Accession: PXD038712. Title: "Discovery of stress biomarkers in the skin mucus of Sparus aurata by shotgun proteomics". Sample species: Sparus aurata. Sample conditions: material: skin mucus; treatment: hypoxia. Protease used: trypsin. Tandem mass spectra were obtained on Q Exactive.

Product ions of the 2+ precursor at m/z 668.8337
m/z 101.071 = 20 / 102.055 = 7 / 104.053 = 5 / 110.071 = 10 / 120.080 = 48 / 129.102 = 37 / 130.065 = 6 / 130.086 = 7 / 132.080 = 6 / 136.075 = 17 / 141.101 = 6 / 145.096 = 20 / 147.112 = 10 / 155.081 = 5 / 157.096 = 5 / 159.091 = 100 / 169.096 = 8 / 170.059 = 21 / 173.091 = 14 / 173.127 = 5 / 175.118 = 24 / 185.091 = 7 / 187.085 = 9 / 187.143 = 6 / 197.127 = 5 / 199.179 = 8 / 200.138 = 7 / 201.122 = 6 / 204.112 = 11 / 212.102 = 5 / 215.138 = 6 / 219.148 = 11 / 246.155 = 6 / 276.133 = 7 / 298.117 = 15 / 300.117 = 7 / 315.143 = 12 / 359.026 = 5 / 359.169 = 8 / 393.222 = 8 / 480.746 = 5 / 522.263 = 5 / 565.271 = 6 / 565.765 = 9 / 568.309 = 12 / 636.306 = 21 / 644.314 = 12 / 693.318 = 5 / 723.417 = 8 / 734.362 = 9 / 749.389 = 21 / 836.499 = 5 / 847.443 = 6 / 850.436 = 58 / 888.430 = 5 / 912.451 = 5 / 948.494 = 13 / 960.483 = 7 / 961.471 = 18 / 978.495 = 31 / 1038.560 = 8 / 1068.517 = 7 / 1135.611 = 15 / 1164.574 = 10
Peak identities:
- 175.118: y1 +R
- 246.155: y2 +A
- 393.222: y3 +F
- 522.263: y4 +E
- 636.306: y5 +N
- 749.389: y6 +L
- 850.436: y7 +T
- 978.495: y8 +Q
- 1164.574: y9 +W
- 173.091: b2 +TA
- 359.169: b3 +W
- 960.483: y8-H2O
- 961.471: y8-NH3
- 480.746: y8-H2O²⁺
- 155.081: b2-H2O
- 145.096: a2
- 187.143: int(TL-CO)
- 197.127: int(TL-H2O)
- 215.138: int(TL)
- 315.143: int(WQ)
- 101.071: immonium Q
- 102.055: immonium E
- 120.080: immonium F
- 159.091: immonium W
Putative IDs: {"TAWQTLNEFAR": "confident, 99%"}
PTMs: none | Molecular formula: C60H89N17O18 | Theoretical neutral mass: 1335.6571 Da | Mass error: -3.2 ppm | Matched intensity: 56% | Cleavages seen: 9 of 10 | From protein: SEC23 interacting protein (SEC23IP, A0A671XRP5) | Protein's organism: Sparus aurata | Residues whose order the peaks leave open: T1-A2